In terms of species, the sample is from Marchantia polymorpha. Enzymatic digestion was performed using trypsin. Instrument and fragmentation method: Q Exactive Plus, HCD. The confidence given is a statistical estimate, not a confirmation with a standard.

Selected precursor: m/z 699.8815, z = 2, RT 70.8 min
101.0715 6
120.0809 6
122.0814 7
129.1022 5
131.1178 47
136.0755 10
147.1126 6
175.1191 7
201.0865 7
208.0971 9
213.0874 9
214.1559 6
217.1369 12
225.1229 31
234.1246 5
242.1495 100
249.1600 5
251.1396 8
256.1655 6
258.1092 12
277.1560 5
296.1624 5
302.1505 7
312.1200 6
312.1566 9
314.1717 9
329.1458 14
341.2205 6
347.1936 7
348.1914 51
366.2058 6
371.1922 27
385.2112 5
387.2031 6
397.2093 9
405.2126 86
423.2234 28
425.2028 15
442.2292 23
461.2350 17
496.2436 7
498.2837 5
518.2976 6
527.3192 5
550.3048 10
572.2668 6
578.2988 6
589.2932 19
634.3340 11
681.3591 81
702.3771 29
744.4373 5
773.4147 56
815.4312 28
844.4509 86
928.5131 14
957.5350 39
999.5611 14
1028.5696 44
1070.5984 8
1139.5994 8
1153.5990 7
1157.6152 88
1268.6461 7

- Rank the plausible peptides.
  LQEALAALQNAEK
Est. probability: 99%

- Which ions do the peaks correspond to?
  Imm-Q 101.0715, y1-H2O 129.1022, y1 147.1126, int. EA 201.0865, a2 214.1559, b2-NH3 225.1229, b2 242.1495, int. ALA 256.1655, int. QE 258.1092, int. EAL-H2O 296.1624, int. EAL 314.1717, int. QEA 329.1458, y3 347.1936, b3 371.1922, b4-NH3 425.2028, b4 442.2292, y4 461.2350, y5-NH3 572.2668, y5 589.2932, y12-H2O++ 634.3340, y6 702.3771, y7 773.4147, y8 844.4509, y9 957.5350, y10 1028.5696, y11-H2O 1139.5994, y11 1157.6152, y12-NH3 1268.6461

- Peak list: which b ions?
  b2, b3 and b4.

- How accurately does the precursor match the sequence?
  Using the theoretical m/z of 699.8830, one obtains an error of -2.1 ppm.

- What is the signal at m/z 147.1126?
  At m/z 147.1126 the ion is y1, which denotes the last residue (K), charge 1+.

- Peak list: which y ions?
  y1, y3, y4, y5, y6, y7, y8, y9, y10 and y11.